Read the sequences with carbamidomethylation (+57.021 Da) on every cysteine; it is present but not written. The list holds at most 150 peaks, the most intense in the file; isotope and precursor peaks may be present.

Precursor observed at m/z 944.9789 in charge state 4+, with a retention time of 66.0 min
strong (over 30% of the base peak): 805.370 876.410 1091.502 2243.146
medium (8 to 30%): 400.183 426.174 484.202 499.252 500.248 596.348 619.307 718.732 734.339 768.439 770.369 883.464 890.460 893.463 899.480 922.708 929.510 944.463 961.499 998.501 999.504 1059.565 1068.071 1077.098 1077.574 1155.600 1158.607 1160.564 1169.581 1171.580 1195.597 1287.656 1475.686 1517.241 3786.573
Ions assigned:
- 619.31: y5
- 734.34: y6 +D
- 805.37: y7 +A
- 876.41: y8 +A
- 1091.50: y10 +SQ
- 1077.10: b18++
- 1158.61: b19++ +Y
- 500.25: y4-H2O
- 1068.07: b18-H2O++
- 499.25: internal QELQ
Peptide call: NAVFLKKWTQELQHTQSIYEQISQAADTEQNK [0.60]

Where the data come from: The sample: organism: Bacillus sp. Digestion of the proteins employed trypsin.